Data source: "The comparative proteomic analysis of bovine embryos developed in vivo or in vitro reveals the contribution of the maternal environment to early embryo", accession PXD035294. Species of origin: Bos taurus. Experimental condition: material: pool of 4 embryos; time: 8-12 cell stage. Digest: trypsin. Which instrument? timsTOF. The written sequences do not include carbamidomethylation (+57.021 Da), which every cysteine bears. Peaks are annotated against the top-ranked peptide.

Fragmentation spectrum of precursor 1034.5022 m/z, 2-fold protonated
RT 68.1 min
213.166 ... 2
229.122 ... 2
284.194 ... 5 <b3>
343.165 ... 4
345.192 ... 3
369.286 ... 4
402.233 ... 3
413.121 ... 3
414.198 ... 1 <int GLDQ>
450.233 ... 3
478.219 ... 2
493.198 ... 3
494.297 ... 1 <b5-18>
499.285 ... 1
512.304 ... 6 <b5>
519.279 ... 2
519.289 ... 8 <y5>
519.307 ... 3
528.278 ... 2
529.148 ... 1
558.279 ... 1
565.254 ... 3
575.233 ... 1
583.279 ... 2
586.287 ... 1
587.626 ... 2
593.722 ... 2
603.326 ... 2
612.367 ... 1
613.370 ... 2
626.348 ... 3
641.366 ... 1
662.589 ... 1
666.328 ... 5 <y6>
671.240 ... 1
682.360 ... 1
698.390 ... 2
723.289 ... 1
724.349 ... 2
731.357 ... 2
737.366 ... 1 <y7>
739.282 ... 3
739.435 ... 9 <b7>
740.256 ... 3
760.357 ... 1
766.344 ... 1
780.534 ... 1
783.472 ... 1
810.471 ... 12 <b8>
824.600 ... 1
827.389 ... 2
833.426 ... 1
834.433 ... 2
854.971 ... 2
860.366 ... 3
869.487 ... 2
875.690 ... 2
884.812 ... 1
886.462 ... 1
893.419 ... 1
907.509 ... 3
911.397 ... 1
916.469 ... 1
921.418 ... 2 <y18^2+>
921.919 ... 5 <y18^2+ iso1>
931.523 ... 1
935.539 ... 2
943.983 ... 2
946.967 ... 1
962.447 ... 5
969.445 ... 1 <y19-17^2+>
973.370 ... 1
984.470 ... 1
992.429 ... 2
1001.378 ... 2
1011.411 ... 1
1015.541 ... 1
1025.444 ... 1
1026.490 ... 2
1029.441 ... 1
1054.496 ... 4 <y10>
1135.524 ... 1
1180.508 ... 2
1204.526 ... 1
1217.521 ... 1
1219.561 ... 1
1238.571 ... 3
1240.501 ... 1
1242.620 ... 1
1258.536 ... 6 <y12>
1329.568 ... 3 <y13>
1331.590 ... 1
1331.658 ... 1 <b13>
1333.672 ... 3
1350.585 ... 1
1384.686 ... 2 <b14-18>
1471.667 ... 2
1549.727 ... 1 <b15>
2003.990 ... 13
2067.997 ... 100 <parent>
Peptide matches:
#1 IIGLDQVAGM[Oxidation]SETAM[Oxidation]PGAFK 90%
Modified residues: oxidation on M10 and oxidation on M15
Monoisotopic mass: 2067.0017 Da
Error: -5.7 ppm
Matched intensity: 52%
Bonds covered: 9 of 19
Protein match: Myosin-9 (MYH9, F1MQ37)
Location: 618-637
Observed mass: 2066.990 Da
Residues whose order the peaks leave open: L4-D5, Q6-V7, G9-M10, S11-T13, P16-K20